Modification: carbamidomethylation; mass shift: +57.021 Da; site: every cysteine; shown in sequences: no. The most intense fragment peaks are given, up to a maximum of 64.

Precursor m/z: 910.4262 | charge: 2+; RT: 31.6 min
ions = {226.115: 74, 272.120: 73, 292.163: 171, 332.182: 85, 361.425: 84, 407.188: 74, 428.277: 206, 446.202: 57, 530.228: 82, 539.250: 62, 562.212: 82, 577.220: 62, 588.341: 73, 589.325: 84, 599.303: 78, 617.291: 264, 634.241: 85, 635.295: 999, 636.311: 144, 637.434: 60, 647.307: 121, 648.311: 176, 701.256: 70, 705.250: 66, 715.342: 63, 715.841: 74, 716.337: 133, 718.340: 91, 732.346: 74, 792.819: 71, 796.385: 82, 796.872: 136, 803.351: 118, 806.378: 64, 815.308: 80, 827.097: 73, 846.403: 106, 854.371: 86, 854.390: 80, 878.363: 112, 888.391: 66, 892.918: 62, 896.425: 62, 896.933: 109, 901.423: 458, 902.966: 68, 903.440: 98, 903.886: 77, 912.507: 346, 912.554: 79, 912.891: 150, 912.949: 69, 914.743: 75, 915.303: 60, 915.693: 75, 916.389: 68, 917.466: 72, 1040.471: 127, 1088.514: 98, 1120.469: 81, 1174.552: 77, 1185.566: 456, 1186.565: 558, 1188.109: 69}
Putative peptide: EVYKDPPLCAWEANK
How sure: 0.90
Modifications: only the fixed ones
Precursor mass error: -12.8 ppm
Explained intensity: 41%
Backbone bonds with an ion: 6 of 14
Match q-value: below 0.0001
Assignments: 635.30 b5 | 1186.57 y10 13C | 901.42 precursor-H2O++ | 1185.57 y10 | 617.29 b5-H2O | 647.31 y5 | 878.36 y7 | 1088.51 y9 | 718.34 y6 | 796.39 y13++ | 407.19 int YKD | 732.35 b6

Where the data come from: Sample details: organism: Macaca fascicularis; material: sperm. The digesting enzyme was trypsin. The instrument was timsTOF Pro.